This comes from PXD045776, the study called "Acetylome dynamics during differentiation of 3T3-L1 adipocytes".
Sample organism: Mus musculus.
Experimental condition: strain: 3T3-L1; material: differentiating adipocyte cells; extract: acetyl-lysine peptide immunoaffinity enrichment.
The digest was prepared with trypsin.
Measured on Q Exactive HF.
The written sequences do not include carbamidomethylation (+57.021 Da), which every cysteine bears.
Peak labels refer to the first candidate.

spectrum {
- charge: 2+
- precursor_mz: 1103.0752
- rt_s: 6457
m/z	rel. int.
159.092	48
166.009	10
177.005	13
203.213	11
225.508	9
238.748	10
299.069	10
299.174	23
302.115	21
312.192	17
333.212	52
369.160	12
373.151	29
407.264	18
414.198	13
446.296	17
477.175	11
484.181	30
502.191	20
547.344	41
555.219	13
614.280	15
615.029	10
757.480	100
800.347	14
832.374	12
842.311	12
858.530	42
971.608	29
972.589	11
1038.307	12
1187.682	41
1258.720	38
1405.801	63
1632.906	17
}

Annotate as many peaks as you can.
mz,ion
333.212,y3
446.296,y4
547.344,y5
757.480,y7
858.530,y8
971.608,y9
1187.682,y11
1258.720,y12
1405.801,y13
1632.906,y15
502.191,b4
800.347,b7
484.181,b4-H2O
555.219,b5-H2O
312.192,int ITP
373.151,int AWD
414.198,int DAGK(+42.01)
159.092,immonium W

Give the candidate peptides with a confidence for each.
EAWDAGK(+42.01)FASEITPITISVK [99%]